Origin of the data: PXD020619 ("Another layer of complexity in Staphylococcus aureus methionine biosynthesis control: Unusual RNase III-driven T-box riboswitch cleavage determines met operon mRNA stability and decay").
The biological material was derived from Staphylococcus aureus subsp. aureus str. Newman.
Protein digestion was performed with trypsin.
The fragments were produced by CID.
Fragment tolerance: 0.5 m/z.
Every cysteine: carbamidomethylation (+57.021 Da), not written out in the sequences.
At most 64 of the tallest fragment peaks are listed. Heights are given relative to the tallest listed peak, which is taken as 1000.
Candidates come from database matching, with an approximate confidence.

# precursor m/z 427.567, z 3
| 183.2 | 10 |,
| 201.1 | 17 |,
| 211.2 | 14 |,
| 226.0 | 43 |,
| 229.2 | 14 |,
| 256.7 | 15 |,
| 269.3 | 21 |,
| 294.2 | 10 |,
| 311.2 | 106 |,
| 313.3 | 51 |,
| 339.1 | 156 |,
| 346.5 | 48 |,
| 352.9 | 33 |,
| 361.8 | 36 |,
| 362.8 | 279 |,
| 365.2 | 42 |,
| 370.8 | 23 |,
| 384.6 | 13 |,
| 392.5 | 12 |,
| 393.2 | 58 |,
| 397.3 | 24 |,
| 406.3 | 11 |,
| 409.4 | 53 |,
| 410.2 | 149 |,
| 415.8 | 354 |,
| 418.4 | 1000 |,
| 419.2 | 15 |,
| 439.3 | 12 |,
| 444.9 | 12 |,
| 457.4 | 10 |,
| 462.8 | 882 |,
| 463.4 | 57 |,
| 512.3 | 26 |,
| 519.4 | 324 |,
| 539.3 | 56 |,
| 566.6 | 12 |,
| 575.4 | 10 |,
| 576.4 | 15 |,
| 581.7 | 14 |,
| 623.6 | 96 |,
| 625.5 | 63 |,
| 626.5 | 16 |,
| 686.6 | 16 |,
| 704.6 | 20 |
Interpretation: ENLAEVLDKHL
Estimated probability: 0.99
Next best: n/a
Mods: none
Molecular formula: C56H93N15O19
Calculated monoisotopic mass: 1279.6772 Da
Explained intensity: 72%
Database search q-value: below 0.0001
Observed mass: 1279.679 Da
Residues the ladder does not order: E1-N2, A4-E5, H10-L11
Peak identities:
y2: 269.3
y3: 397.3
y4: 512.3
y5: 625.5
y5²⁺: 313.3
y6²⁺: 362.8
y8²⁺: 462.8
y9²⁺: 519.4
y7-H2O²⁺: 418.4
b3-H2O: 339.1
b4-H2O: 410.2
b5-H2O: 539.3
y5+i: 626.5